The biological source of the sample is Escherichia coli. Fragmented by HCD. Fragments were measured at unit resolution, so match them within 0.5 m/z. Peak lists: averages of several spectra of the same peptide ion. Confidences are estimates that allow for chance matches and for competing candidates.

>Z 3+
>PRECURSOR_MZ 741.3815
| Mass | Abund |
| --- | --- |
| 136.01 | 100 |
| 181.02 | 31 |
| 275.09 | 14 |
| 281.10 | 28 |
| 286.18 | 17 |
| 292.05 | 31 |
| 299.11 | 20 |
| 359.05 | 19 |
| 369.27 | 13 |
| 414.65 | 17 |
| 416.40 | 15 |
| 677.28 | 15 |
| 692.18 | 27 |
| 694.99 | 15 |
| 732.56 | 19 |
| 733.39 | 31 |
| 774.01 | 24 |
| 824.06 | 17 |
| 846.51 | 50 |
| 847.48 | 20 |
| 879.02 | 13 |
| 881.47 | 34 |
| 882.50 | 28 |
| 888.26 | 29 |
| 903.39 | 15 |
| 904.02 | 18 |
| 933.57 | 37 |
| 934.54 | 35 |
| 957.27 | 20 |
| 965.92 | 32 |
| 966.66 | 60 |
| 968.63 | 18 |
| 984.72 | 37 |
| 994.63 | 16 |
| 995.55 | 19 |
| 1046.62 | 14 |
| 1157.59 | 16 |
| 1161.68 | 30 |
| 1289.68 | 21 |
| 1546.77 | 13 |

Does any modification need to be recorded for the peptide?
No.

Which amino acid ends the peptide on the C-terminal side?
K, lysine.

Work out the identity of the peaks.
y3 at 416.40 | y7 at 846.51 | y8 at 933.57 | y9 at 1046.62 | y10 at 1161.68 | y12^2 at 694.99 | y14 at 1546.77 | y14^2 at 774.01 | y16^2 at 888.26 | y18^2 at 965.92 | b2 at 292.05 | b17^2 at 904.02 | y2-NH3 at 286.18 | y16-H2O^2 at 879.02 | y18-H2O^2 at 957.27 | b2-NH3 at 275.09 | y6 or b7 at 733.39 | y11 or b12 at 1289.68 | imm(Y) at 136.01 | y7 13C at 847.48

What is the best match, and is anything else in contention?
{"YQGVEVGTVQDISLSDDLRK": 0.99}

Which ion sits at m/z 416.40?
Assignment for m/z 416.40: y3, i.e. the last 3 residues (LRK), charge 1+.

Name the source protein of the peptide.
Lipophilic envelope-spanning tunnel protein B (letB, P76272), residues 68 to 87.

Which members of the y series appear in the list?
y3, y7, y8, y9, y10, y12, y14, y16 and y18.